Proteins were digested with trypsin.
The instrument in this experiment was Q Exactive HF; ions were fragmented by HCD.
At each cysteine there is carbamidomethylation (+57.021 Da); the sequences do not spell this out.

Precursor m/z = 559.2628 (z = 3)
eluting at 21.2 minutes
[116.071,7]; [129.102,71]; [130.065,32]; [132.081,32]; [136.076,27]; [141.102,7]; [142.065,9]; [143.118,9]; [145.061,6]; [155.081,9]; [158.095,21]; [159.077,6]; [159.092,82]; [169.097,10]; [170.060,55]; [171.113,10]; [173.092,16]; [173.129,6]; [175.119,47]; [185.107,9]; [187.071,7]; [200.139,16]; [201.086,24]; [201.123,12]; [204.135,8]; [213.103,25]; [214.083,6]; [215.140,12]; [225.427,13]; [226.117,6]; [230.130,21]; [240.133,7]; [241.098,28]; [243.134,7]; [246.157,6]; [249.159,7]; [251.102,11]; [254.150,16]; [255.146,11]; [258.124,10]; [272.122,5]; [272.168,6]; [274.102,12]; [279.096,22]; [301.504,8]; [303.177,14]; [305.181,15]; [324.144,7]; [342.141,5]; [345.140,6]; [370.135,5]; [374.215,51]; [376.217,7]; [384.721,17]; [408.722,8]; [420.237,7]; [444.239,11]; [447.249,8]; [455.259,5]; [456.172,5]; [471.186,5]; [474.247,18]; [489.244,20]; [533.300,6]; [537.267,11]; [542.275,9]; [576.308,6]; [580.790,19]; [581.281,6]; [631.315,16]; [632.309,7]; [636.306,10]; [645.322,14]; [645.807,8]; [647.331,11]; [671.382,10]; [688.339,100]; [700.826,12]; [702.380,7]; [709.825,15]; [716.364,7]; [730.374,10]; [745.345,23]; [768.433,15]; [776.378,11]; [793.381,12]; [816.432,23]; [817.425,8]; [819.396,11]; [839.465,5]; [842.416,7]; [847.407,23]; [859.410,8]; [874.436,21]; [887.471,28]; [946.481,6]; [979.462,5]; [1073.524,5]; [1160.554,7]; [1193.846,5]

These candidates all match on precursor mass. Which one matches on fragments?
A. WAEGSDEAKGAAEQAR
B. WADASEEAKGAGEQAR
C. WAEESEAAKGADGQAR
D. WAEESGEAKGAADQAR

D, peptide WAEESGEAKGAADQAR.

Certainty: almost certain, 99%
Explained peaks: [(158.095, "y1-NH3"), (159.092, "Imm-W"), (175.119, "y1"), (230.130, "a2"), (246.157, "y2"), (258.124, "b2"), (274.102, "internal ESG"), (345.140, "internal SGEA"), (374.215, "y3"), (408.722, "y8(2+)"), (444.239, "y9(2+)"), (489.244, "y4"), (537.267, "y11(2+)"), (542.275, "y5-H2O"), (580.790, "y12(2+)"), (631.315, "y6"), (636.306, "y13-H2O(2+)"), (688.339, "y7"), (700.826, "y14-H2O(2+)"), (709.825, "y14(2+)"), (745.345, "y15(2+)"), (816.432, "y8"), (887.471, "y9"), (1073.524, "y11"), (1160.554, "y12")]